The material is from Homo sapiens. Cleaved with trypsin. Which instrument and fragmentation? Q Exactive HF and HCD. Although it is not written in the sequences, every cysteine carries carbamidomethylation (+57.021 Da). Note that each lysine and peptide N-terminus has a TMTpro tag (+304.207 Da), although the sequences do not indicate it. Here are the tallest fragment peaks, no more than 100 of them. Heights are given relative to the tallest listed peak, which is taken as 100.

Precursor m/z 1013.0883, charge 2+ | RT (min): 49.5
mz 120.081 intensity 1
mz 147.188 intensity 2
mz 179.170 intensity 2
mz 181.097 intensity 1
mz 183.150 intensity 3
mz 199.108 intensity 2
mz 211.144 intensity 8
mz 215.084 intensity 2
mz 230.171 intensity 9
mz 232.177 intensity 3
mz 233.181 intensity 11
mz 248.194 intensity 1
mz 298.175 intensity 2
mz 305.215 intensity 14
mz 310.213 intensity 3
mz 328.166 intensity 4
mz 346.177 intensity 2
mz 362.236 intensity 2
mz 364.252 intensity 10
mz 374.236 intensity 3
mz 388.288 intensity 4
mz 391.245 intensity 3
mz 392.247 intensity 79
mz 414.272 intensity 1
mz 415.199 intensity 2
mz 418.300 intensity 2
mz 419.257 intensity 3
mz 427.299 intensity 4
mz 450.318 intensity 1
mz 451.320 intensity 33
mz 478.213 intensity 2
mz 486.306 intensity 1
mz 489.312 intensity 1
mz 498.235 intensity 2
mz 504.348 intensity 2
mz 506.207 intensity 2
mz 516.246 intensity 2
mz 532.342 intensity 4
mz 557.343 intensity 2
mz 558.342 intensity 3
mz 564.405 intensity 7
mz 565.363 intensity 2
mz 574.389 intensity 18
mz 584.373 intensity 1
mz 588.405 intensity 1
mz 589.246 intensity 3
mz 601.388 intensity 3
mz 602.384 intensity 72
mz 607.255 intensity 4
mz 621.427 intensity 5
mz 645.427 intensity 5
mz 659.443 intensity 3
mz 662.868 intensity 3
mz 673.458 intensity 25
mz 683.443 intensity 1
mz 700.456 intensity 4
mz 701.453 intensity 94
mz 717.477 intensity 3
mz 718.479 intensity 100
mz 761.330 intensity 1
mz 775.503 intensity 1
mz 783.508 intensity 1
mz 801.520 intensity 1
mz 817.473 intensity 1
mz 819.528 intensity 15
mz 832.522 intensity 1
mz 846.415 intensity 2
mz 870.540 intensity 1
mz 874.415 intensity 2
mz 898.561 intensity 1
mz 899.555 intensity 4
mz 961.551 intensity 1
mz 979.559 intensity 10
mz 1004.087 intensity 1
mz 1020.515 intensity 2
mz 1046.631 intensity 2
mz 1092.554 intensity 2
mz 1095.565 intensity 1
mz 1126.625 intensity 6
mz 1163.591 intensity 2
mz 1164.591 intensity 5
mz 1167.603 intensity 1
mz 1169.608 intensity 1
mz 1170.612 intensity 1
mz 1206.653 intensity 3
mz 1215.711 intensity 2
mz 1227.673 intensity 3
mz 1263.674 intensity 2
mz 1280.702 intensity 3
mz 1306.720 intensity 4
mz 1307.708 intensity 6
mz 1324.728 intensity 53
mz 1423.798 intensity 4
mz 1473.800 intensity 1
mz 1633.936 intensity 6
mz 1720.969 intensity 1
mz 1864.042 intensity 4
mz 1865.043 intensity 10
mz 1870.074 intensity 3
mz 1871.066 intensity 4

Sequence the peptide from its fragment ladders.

The precursor, m/z 1013.0883 with charge state 2+, has neutral mass 2024.162 Da.

Start at 19.018 (water plus a proton) and follow the y series from the C-terminus:
y1 451.320: +432.302 = K(+304.21)
y2 564.405: +113.085 = L/I
y3 621.427: +57.022 = G
y4 718.479: +97.052 = P
y5 819.528: +101.049 = T
y6 979.559: +160.031 = C(+57.02)
y7 1126.625: +147.066 = F
y8 1227.673: +101.048 = T
y9 1324.728: +97.055 = P
y10 1423.798: +99.070 = V
y12 1633.936: +210.138 = a gap, perhaps L/I + P
From the last y ion to the intact peptide (MH+): 391.23 = S with the terminal +304.21

b series read N-terminus first; origin at a proton (1.007):
b1 392.247: +391.240 = S with the terminal +304.21
b3 602.384: +210.137 = a gap, perhaps L/I + P
b4 701.453: +99.069 = V
b6 899.555: +198.102 = a gap, perhaps P + T
b7 1046.631: +147.076 = F
b8 1206.653: +160.022 = C(+57.02)
b9 1307.708: +101.055 = T

The steps fix S[gap 210.137]VPTFCTPGLK, where a mass stands for residues that they leave open. Each L may be isoleucine.

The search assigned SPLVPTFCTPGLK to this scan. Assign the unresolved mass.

The gap of 210.137 is PL, calculated 210.137.
Calculated mass 2024.163 Da; observed 2024.162 Da.

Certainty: 99%
Assigned peaks: imm(F) 120.081, internal PT-H2O 181.097, internal PL-CO 183.150, internal PT 199.108, internal PL 211.144, internal VPT 298.175, whole tag 305.215, internal PLV 310.213, internal PTF-H2O 328.166, internal PTF 346.177, a1 364.252, b1 392.247, y1 451.320, internal PTFC 506.207, y2 564.405, a3 574.389, b3-H2O 584.373, b3 602.384, internal PTFCT 607.255, y3 621.427, y9^2 662.868, a4 673.458, b4-H2O 683.443, b4 701.453, y4 718.479, y5-H2O 801.520, y12^2 817.473, y5 819.528, b6 899.555, y6-H2O 961.551, y6 979.559, precursor-H2O^2 1004.087, b7 1046.631, y7 1126.625, b8 1206.653, y8 1227.673, y9-H2O 1306.720, b9 1307.708, y9 1324.728, y10 1423.798, y12 1633.936